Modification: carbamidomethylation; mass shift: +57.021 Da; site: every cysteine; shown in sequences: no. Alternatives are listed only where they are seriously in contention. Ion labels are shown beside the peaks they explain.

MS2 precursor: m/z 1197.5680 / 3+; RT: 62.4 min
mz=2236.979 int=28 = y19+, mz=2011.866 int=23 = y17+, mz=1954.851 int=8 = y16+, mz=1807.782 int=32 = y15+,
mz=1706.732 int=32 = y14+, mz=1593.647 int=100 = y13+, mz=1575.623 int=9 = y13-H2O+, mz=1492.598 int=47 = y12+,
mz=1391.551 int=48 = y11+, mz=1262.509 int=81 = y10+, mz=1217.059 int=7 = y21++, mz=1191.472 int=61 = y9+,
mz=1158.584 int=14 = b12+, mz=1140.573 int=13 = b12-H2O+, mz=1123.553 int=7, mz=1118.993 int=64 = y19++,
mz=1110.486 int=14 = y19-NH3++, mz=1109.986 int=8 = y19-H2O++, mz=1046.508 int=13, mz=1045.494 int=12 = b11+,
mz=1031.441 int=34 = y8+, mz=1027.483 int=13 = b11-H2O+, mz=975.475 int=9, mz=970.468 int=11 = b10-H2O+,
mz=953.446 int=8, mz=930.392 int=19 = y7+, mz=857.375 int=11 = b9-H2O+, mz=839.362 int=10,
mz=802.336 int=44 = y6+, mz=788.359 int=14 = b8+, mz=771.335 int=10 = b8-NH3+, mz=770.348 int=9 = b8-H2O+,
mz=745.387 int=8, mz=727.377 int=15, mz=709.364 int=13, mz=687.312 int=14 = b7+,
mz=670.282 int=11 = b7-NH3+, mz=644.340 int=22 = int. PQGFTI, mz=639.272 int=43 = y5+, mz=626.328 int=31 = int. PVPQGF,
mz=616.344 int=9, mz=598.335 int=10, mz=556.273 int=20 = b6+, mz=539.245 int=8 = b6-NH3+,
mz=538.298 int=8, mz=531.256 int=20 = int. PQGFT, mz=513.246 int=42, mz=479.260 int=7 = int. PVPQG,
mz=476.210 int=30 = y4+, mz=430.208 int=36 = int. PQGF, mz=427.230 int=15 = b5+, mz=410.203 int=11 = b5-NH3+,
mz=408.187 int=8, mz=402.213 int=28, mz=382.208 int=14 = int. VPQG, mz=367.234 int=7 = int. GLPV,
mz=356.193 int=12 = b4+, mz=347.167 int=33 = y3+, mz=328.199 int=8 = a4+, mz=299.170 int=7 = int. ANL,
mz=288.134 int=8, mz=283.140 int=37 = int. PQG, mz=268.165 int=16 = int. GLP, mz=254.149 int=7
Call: GANLAEMTSIGLPVPQGFTITTEACTQYYEDGR
Chance of being right: 0.99
Mods: only the fixed ones; Error: +3.2 ppm; Intensity explained: 85%; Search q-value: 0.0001; Measured neutral mass: 3589.682 Da; Order taken from the database: G1-L4, S9-G11, P13-V14, P15-Q16, D31-R33

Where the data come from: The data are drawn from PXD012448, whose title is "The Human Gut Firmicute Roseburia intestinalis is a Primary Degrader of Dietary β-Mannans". The sample derives from Roseburia intestinalis L1-82. Mid-exponential cultures; bead-beating lysis, TCA precipitation, SDS-PAGE cut into five slices, in-gel tryptic digestion, C18 ZipTip desalting; nanoLC-MS/MS on Q Exactive; MaxQuant label-free quantification. Protease used: trypsin. Run on Q Exactive, fragmented with HCD.